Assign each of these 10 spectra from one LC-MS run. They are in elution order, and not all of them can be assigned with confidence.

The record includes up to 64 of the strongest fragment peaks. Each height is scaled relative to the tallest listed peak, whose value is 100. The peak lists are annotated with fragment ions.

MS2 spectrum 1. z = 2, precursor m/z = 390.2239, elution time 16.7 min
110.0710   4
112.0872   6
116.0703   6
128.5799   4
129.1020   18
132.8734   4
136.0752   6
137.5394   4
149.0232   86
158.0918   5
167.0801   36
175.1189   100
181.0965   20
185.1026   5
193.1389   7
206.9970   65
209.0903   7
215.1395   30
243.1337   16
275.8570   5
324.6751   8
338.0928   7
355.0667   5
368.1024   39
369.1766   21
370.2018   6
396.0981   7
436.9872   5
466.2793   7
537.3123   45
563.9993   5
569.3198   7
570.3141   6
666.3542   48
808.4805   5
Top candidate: no confident match
Observed mass: 778.433 Da

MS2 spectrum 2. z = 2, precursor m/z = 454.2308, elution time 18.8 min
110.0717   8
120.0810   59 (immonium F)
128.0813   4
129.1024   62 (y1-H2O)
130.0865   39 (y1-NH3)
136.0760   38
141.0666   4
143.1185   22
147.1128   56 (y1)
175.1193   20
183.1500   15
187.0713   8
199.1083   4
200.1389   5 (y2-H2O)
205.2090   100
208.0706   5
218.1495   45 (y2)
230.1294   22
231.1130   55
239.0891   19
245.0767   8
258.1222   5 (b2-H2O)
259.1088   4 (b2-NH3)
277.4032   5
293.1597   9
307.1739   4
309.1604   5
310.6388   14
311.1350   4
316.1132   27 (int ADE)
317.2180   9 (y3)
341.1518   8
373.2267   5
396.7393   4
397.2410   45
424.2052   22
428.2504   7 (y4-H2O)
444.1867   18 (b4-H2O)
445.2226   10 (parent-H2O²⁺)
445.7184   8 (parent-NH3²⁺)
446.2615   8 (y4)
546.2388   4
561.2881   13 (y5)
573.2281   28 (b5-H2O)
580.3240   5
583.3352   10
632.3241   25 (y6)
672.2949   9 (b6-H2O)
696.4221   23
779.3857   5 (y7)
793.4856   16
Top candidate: QFADEVAK, probability 99%
Modifications: none | Matched intensity: 46% | Cleavages seen: 7 of 7 | Protein: Lysyl aminopeptidase (PF1861, Q8TZW4) | Observed mass: 906.447 Da | Order not fixed by the main ion series: none

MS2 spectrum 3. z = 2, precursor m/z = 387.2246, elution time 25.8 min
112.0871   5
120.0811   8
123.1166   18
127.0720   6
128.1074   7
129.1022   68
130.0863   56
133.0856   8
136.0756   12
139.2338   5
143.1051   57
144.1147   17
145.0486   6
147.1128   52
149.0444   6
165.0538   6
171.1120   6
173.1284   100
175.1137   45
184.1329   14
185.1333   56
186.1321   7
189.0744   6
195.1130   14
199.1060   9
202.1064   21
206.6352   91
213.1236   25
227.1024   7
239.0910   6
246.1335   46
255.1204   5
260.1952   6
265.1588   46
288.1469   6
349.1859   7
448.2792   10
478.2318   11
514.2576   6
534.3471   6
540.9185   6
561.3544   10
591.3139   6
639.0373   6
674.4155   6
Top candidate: no peptide assigned
Observed mass: 772.435 Da

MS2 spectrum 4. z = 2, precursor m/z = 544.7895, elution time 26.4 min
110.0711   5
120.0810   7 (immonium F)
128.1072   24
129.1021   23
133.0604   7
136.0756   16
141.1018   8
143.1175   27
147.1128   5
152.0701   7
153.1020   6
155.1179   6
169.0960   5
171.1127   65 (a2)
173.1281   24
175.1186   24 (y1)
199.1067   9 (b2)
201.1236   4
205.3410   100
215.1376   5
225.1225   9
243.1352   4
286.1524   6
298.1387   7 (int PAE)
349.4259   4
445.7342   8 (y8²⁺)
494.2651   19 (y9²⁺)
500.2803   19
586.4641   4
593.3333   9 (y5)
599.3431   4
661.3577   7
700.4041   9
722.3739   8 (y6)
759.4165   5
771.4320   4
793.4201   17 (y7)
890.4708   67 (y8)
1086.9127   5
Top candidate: TPPAEFTVAR, probability 95%
Modifications: none | Matched intensity: 41% | Cleavages seen: 6 of 9 | Protein: Fucose isomerase (PFDSM3638_07305, A0A5C0XS63) | Observed mass: 1087.564 Da | Order not fixed by the main ion series: F6-A9

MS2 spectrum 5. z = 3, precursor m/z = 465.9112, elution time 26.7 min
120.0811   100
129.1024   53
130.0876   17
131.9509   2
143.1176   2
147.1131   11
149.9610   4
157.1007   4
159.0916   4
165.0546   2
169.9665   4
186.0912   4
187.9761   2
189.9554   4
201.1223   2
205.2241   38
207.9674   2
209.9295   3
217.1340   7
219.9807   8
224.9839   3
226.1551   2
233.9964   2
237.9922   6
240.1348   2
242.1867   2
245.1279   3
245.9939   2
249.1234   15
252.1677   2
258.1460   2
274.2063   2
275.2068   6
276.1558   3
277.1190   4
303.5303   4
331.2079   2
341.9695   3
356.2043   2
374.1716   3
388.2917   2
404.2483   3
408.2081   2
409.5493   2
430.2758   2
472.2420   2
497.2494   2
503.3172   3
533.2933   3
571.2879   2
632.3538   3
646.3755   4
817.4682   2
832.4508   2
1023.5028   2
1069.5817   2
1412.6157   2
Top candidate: no reliable match
Observed mass: 1394.712 Da

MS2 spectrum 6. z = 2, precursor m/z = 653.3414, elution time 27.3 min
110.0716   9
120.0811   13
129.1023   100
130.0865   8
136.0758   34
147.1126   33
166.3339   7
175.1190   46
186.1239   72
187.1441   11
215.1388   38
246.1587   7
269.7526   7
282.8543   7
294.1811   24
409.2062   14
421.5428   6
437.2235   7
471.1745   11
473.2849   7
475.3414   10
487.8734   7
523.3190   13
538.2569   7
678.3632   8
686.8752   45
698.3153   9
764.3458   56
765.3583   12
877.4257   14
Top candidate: unidentified
Observed mass: 1304.668 Da

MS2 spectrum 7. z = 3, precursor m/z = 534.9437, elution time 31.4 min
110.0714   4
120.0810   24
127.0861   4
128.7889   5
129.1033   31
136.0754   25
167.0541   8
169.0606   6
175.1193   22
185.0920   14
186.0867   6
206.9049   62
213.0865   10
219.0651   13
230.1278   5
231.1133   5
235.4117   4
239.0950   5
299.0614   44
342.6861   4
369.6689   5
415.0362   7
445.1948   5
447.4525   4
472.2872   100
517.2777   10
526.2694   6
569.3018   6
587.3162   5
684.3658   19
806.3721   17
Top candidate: unknown
Observed mass: 1601.809 Da

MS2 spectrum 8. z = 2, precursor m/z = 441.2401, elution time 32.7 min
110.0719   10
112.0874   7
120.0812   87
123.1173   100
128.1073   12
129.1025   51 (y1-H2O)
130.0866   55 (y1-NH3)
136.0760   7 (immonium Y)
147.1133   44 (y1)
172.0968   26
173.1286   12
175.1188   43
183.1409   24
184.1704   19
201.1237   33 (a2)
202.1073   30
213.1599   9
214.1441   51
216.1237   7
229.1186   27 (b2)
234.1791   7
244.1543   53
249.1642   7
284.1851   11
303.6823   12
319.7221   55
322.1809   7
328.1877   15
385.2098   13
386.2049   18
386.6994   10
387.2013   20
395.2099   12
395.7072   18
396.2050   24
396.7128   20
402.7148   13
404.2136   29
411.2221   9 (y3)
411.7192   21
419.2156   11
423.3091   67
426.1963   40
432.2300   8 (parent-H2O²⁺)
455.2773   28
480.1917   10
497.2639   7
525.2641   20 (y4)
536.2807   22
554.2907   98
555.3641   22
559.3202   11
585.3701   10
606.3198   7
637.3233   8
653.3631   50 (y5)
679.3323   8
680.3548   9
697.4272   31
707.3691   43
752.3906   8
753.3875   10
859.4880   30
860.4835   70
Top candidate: LDKNYTK, probability 55%
Observed mass: 880.466 Da

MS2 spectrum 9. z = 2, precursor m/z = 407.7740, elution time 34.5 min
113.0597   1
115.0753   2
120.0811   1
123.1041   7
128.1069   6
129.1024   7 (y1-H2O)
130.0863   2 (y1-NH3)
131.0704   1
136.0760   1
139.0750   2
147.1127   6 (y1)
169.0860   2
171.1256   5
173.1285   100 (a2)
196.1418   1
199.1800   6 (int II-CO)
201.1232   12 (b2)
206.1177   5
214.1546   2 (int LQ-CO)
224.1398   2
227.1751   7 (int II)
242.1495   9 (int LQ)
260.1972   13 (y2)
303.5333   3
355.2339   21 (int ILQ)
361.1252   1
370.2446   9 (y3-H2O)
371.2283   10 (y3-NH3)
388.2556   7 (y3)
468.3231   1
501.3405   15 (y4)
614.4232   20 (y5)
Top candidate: SIILQLK, probability 90%
Modifications: none | Matched intensity: 86% | Cleavages seen: 5 of 6 | Protein: UPF0273 protein PF1931 (PF1931, Q8TZQ5) | Observed mass: 813.533 Da | Order not fixed by the main ion series: S1-I2

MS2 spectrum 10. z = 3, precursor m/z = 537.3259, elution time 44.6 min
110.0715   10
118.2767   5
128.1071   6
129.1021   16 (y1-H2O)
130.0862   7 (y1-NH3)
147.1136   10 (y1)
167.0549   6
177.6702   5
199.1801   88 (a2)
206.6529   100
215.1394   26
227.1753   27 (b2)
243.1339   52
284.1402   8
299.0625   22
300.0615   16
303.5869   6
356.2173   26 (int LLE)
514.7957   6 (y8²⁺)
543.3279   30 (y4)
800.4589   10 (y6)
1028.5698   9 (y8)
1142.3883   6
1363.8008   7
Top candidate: ILLEIVEKEPWIK, probability 85%
Modifications: none | Matched intensity: 45% | Cleavages seen: 5 of 12 | Protein: Vitamin B12-dependent ribonucleoside-diphosphate reductase (rnr, E7FHX6) | Observed mass: 1608.956 Da | Order not fixed by the main ion series: L3-I5, V6-E7, K8-E9, P10-I12

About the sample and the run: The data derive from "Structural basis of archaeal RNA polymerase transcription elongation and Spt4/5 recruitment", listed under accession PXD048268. Sample species: Pyrococcus furiosus. His-tag pulldown on MagneHis beads from lysed cells, acetone precipitation, SDS-PAGE with 23 gel slices, in-gel trypsin digestion, C18 nanoLC, Q Exactive HF DDA Top30; Mascot-merged results per lane. Conditions of this sample: material: His-tag affinity eluate from cell lysate; genotype: His-tagged rpoD (RNA polymerase subunit D); treatment: pulldown bait: His-tagged RNA polymerase; time: 12 hours growth; medium: half-strength SME with yeast extract, peptone, pyruvate; setting: 95 °C, anaerobic. Peptides were produced with trypsin as the protease. Instrument: Q Exactive HF.